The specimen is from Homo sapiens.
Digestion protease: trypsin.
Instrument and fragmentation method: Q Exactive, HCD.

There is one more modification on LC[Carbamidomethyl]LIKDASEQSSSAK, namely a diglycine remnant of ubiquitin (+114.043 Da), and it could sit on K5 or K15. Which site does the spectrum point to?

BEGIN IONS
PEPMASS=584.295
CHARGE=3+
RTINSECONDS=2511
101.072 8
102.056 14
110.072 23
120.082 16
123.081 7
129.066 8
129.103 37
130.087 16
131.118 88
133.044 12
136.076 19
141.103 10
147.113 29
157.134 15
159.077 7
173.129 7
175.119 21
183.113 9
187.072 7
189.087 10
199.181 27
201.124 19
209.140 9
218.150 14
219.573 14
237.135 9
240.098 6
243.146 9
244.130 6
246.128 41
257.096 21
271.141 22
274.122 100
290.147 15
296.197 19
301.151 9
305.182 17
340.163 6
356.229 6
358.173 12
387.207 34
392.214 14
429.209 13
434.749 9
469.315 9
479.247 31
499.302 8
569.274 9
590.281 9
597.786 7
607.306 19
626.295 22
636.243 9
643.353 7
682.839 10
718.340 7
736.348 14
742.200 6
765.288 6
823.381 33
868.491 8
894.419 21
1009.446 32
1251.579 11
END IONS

The evidence from y5 at 479.247, y8 at 823.381 and y10 at 1009.446 fits K5 and not K15. The modification is on K5: LC[Carbamidomethyl]LIK[GG]DASEQSSSAK.

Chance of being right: 0.99
Explained peaks:
mz,ion
101.072,imm Q
102.056,imm E
129.103,y1-H2O
130.087,y1-NH3
133.044,imm C(cam)
147.113,y1
159.077,internal AS
187.072,internal DA
201.124,y2-NH3
218.150,y2
246.128,a2
274.122,b2
305.182,y3
356.229,internal IK[GG]
358.173,internal K[GG]D
387.207,b3
392.214,y4
429.209,internal K[GG]DA
469.315,internal LIK[GG]
479.247,y5
590.281,y6-NH3
607.306,y6
626.295,y11(2+)
682.839,y12(2+)
718.340,y7-H2O
736.348,y7
823.381,y8
894.419,y9
1009.446,y10
1251.579,y11